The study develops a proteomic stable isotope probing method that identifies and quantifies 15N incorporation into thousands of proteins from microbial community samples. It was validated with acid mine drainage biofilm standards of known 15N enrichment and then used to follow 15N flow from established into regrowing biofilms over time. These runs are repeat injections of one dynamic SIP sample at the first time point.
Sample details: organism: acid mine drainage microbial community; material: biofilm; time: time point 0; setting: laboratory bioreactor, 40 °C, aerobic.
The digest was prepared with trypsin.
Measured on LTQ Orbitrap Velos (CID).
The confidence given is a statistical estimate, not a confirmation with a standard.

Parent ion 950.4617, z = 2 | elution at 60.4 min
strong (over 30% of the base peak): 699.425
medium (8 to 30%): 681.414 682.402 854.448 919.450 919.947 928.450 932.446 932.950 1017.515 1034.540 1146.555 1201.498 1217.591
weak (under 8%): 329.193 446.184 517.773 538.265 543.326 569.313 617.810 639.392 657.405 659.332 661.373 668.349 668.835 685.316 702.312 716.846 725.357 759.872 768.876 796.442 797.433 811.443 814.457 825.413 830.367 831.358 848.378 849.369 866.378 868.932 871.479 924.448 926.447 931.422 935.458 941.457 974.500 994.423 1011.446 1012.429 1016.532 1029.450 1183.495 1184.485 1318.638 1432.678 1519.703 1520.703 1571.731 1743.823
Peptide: YSISNTAEYGDLTRGPR - 99%
Formula: C81H126N24O29
Mass error: -1.8 ppm
Matched intensity: 68%
Bonds covered: 10 of 16
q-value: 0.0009
Observed mass: 1898.909 Da
Fragment ions:
329.193,y3
517.773,y9++
569.313,y5-NH3
617.810,y11++
659.332,y12-H2O++
681.414,y6-H2O
682.402,y6-NH3
699.425,y6
716.846,y13-NH3++
725.357,y13++
759.872,y14-H2O++
768.876,y14++
796.442,y7-H2O
797.433,y7-NH3
814.457,y7
825.413,y15++
848.378,b8-H2O
849.369,b8-NH3
854.448,y8-NH3
866.378,b8
868.932,y16++
871.479,y8
941.457,p-H2O++
1011.446,b9-H2O
1012.429,b9-NH3
1016.532,y9-H2O
1017.515,y9-NH3
1029.450,b9
1034.540,y9
1146.555,y10-NH3
1183.495,b11-H2O
1184.485,b11-NH3
1201.498,b11
1217.591,y11-NH3
1318.638,y12-NH3
1432.678,y13-NH3
1519.703,y14-NH3
1520.703,y14-NH3 M+1
1571.731,b14